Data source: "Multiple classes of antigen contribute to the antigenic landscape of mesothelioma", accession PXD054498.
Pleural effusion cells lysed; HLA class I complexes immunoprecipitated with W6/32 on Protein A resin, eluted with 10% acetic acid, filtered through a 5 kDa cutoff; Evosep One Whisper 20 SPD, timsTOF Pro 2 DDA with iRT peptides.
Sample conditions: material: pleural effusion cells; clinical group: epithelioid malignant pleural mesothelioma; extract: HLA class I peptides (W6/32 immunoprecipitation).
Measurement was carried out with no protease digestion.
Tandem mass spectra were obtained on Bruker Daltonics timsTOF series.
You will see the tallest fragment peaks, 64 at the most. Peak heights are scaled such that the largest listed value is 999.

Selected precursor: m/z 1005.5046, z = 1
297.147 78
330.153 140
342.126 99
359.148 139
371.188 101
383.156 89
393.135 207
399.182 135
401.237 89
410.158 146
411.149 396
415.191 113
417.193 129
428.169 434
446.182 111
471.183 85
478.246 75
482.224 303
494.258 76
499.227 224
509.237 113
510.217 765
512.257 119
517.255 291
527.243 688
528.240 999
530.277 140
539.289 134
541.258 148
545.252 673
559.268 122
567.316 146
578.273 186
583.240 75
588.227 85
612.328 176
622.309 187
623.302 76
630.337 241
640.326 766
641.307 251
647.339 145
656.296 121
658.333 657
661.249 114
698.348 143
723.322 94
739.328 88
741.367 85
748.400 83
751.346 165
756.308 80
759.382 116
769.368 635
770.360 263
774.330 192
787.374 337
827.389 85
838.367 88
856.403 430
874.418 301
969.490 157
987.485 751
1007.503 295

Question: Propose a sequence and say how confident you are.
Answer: QETSVIESL
Assignment confidence: 0.99

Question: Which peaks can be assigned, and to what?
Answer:
mz,ion
748.400,y7
359.148,b3
446.182,b4
545.252,b5
658.333,b6
787.374,b7
874.418,b8
428.169,b4-H2O
527.243,b5-H2O
640.326,b6-H2O
641.307,b6-NH3
769.368,b7-H2O
770.360,b7-NH3
856.403,b8-H2O
517.255,a5
630.337,a6
759.382,a7
987.485,parent-H2O
401.237,int TSVI
417.193,int ETSV

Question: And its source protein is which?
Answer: Nonsense-mediated mRNA decay factor SMG7 (SMG7, Q92540), residues 507 to 515.